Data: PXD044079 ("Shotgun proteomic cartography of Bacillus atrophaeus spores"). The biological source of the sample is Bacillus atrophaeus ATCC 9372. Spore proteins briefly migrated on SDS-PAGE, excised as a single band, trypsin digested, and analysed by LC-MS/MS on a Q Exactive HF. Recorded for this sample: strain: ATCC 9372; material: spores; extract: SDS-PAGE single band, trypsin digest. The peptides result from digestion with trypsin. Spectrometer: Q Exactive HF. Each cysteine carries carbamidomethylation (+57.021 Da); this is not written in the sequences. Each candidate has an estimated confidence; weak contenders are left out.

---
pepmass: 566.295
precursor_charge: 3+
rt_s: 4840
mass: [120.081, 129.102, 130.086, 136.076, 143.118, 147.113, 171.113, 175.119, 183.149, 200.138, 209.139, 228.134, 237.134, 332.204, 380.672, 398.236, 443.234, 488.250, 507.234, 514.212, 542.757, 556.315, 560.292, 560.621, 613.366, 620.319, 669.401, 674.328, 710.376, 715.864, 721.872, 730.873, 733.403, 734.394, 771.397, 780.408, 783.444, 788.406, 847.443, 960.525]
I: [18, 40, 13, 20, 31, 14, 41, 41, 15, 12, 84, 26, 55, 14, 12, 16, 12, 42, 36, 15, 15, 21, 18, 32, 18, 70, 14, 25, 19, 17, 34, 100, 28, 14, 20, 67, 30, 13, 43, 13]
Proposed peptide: HVLSVGEPLNPEVIR and a calcium ion in place of two protons (+37.947 Da), position not fixed by the fragments
Confidence in the match: 0.40
Peak annotations:
730.87  y13(2+)
209.14  a2
780.41  y14(2+)
237.13  b2
175.12  y1
721.87  y13-H2O(2+)
560.62  precursor-NH3(3+)
228.13  internal-LN
674.33  y12(2+)
771.40  y14-H2O(2+)
710.38  y6-NH3
613.37  y5
560.29  precursor-H2O(3+)
542.76  b10(2+)
332.20  b3-H2O
200.14  internal-LN-CO
380.67  b7(2+)